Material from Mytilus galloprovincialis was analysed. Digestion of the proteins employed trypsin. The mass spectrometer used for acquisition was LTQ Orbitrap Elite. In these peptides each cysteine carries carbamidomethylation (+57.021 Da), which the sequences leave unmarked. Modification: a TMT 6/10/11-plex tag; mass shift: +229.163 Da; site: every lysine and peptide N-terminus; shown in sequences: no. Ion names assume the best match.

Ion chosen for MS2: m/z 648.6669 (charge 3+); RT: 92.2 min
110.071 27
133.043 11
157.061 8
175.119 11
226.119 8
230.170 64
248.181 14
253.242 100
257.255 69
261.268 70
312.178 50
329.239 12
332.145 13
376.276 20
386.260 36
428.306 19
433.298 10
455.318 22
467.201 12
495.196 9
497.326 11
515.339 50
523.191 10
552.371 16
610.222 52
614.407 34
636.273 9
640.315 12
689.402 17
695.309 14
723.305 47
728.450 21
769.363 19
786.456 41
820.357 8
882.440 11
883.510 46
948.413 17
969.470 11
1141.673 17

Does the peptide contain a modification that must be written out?
None.

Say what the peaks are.
y1 = 175.119 | y2 = 312.178 | y5 = 640.315 | y6 = 769.363 | y7 = 882.440 | y8 = 969.470 | b1 = 329.239 | b2 = 428.306 | b3 = 515.339 | b4 = 614.407 | b5 = 728.450 | b3-H2O = 497.326 | imm H = 110.071 | imm C(cam) = 133.043 | tag ion = 230.170

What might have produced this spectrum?
VVSVNSCSLENVDHR
ID confidence: 0.99
Lower-ranked matches: none found

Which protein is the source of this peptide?
Tight junction protein 1 (MGAL_10B026395, A0A8B6GNZ5), residues 154 to 168.

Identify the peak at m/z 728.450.
For m/z 728.450, the assignment is b5: the first 5 residues (VVSVN), charge 1+.